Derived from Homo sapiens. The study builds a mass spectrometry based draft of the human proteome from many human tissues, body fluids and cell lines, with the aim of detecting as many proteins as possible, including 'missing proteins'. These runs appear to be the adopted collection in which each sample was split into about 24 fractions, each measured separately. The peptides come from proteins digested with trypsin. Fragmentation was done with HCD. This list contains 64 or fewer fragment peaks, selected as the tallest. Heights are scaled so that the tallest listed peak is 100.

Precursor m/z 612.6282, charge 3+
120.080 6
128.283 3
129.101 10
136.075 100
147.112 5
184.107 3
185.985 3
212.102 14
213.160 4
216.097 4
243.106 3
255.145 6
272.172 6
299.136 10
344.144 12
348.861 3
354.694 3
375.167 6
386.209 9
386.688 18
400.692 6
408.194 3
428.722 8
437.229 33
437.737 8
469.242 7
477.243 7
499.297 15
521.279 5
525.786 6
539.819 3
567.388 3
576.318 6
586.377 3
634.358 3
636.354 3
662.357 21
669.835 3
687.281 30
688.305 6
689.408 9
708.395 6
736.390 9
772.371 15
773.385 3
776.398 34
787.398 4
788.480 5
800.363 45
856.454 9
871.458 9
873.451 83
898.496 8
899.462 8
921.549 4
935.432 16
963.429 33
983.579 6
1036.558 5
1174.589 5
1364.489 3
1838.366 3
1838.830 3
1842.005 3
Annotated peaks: y_2 (272.172); y_3 (386.209); y_4 (499.297); y_5 (662.357); y_6 (776.398); y_7 (873.451); y_7^2+ (437.229); y_13^2+ (787.398); b_6 (687.281); b_6^2+ (344.144); b_7 (800.363); b_7^2+ (400.692); b_8 (963.429); y_2-NH3 (255.145); y_7-NH3^2+ (428.722); a_7 (772.371); a_8 (935.432); int. PN-CO (184.107); int. PN (212.102); immonium Y (136.075)
Putative peptide: M[+15.9949]DRPNGLYPNYLNPR (99%)
PTMs: oxidation on M1
Formula: C80H122N24O24S
Calculated mass: 1834.8785 Da
Matched intensity: 68%
Bond coverage: 9 of 14